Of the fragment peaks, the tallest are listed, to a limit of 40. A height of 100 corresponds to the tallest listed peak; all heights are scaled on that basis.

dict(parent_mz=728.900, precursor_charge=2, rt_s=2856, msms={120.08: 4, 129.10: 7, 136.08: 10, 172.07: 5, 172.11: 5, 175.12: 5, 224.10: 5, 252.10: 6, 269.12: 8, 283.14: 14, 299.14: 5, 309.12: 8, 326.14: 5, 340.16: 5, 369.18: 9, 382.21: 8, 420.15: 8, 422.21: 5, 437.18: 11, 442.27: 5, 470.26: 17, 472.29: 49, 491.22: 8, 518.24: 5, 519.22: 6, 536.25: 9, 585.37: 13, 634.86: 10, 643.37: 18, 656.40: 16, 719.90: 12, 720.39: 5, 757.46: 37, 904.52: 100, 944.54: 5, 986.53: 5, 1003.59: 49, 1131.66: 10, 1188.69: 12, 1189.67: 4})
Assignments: 175.12: y1 +R; 472.29: y4 +PIS; 585.37: y5 +L; 656.40: y6 +A; 757.46: y7 +T; 904.52: y8 +F; 1003.59: y9 +V; 1131.66: y10 +Q; 1188.69: y11 +G; 643.37: y12²⁺ +P; 172.07: b2 +NG; 269.12: b3 +P; 326.14: b4 +G; 634.86: y12-NH3²⁺; 252.10: b3-NH3; 309.12: b4-NH3; 437.18: b5-NH3; 536.25: b6-NH3; 719.90: precursor-H2O²⁺; 720.39: precursor-NH3²⁺; 283.14: int PGQ; 340.16: int GPGQ; 382.21: int PGQV; 120.08: Imm-F
Likeliest peptide: NGPGQVFTALPISR
Estimated confidence: confident, 99%
Formula: C65H105N19O19
Monoisotopic mass: 1455.7834 Da
Matched intensity: 79%
Bond coverage: 10 of 13
From protein: Phosphoinositide 3-kinase adapter subunit (aap-1, G5EDP9)
Residues: 456-469
Measured neutral mass: 1455.785 Da

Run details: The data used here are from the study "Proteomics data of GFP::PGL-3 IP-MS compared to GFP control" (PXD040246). The sample was prepared from Caenorhabditis elegans. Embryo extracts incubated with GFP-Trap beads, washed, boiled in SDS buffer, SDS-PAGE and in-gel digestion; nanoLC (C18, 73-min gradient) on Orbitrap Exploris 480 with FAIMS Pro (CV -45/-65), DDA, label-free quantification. The sample: material: embryos; treatment: heat stress (26 °C); extract: GFP-Trap immunoprecipitation. Digestion enzyme: trypsin. These are HCD spectra acquired on Orbitrap Exploris 480.